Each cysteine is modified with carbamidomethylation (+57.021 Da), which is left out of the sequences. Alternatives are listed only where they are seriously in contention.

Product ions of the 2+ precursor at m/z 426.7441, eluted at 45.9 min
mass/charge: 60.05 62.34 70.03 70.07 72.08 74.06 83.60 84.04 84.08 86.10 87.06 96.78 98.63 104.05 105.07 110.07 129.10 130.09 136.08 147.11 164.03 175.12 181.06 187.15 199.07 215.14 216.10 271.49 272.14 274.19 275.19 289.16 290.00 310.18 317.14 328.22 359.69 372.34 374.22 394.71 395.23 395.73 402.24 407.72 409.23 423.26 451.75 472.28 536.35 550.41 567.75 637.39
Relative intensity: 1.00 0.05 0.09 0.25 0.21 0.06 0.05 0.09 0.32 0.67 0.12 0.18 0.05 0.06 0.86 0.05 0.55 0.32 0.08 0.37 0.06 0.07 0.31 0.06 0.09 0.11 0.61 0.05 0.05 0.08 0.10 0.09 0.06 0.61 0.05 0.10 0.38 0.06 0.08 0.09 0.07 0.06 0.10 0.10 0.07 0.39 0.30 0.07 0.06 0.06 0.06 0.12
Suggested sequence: SQTILYK (99%)
Monoisotopic mass: 851.4753 Da
Explained intensity: 57%
Backbone bonds with an ion: 5 of 6
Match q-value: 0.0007
Precursor neutral mass: 851.474 Da
Peak identities: a1+ (60.05); imm T (74.06); imm Q-NH3 (84.04); imm K-NH3 (84.08); imm L/I (86.10); y1-H2O+ (129.10); y1-NH3+ (130.09); imm Y (136.08); y1+ (147.11); int TI-CO (187.15); b2-NH3+ (199.07); int TI (215.14); b2+ (216.10); y2+ (310.18); b3+ (317.14); int TIL (328.22); y6-H2O++ (374.22); y3+ (423.26); y4+ (536.35); y5+ (637.39)

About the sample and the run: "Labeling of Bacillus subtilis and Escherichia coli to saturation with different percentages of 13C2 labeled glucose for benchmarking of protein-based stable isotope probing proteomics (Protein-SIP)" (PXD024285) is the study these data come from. Species in the dataset: Escherichia coli and Bacillus subtilis subsp. subtilis 6051-HGW. Experimental condition: strain: ATCC 6051; material: cells; medium: Bacillus minimal medium with glucose; treatment: glucose-2-13C labeling; dose: 0% 13C2 glucose (natural abundance). Protein cleavage by trypsin. Setup: Q Exactive Plus, HCD.